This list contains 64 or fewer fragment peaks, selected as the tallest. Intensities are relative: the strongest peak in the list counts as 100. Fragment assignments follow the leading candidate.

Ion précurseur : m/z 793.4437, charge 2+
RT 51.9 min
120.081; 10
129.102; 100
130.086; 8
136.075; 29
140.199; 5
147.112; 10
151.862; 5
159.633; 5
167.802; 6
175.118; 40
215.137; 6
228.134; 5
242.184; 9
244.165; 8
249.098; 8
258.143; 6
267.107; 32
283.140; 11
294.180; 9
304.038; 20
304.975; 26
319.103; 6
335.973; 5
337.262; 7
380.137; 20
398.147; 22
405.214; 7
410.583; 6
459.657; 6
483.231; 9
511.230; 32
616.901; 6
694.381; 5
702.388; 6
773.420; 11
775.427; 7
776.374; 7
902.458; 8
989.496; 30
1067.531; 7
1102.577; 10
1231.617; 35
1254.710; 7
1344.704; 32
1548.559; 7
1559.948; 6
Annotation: 175.118 is y1 +R, 702.388 is y6, 773.420 is y7 +A, 902.458 is y8 +E, 989.496 is y9 +S, 1102.577 is y10 +L, 1231.617 is y11 +E, 1344.704 is y12 +L, 242.184 is b2 +LK
Peptide: LKLELSEAQQSALR
Probability correct: 0.99
Mods: none
Formula: C68H120N20O23
Monoisotopic mass: 1584.8835 Da
Mass error: -6.7 ppm
Matched intensity: 27%
Bonds covered: 8 of 13
Protein's organism: Mus musculus
Order not shown by the fragments: L1-K2, Q9-L13

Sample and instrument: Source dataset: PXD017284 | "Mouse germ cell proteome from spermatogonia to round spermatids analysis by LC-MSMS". Biological source: Mus musculus. Digest: trypsin. Tandem mass spectra were obtained on Q Exactive HF by means of HCD fragmentation.